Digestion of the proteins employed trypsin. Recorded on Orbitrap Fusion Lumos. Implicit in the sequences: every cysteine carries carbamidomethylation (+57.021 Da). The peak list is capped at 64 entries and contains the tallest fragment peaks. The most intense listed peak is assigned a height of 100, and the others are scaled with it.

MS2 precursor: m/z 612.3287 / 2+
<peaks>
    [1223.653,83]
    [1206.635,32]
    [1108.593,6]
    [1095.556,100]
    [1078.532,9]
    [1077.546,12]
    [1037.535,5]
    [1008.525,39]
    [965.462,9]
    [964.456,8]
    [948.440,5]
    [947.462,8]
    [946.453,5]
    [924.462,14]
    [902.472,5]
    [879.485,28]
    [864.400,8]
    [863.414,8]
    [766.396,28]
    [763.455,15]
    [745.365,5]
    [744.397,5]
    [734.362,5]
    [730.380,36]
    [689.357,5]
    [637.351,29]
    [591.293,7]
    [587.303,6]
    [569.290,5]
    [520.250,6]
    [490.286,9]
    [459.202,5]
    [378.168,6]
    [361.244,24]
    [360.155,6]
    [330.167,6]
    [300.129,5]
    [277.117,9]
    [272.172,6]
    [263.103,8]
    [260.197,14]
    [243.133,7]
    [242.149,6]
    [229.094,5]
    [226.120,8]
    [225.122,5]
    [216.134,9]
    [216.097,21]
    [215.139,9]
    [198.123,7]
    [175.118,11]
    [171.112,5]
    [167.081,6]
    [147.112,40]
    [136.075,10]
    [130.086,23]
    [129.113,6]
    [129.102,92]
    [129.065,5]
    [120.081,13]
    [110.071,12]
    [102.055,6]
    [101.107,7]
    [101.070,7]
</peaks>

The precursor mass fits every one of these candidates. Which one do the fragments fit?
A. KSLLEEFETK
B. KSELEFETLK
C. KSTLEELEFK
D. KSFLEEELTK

Select B (KSELEFETLK). Matching b and y ions: 5 for A, 14 for B, 5 for C and 9 for D.

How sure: confident
Fragment matches:
1095.556  y9+
129.102  y1-H2O+
1223.653  precursor+
147.112  y1+
1008.525  y8+
637.351  y5+
766.396  y6+
879.485  y7+
361.244  y3+
130.086  y1-NH3+
260.197  y2+
120.081  F immonium
1077.546  b9+
1078.532  y9-NH3+
277.117  int(EF)
490.286  y4+
216.134  b2+
965.462  b8+ 13C
215.139  int(TL)
863.414  b7+
964.456  b8+
101.107  a1+
198.123  b2-H2O+
243.133  int(EL)
378.168  int(FET)
360.155  int(FET-H2O)
587.303  b5+
330.167  int(SEL)
102.055  E immonium
946.453  b8-H2O+
225.122  int(EL-H2O)
569.290  b5-H2O+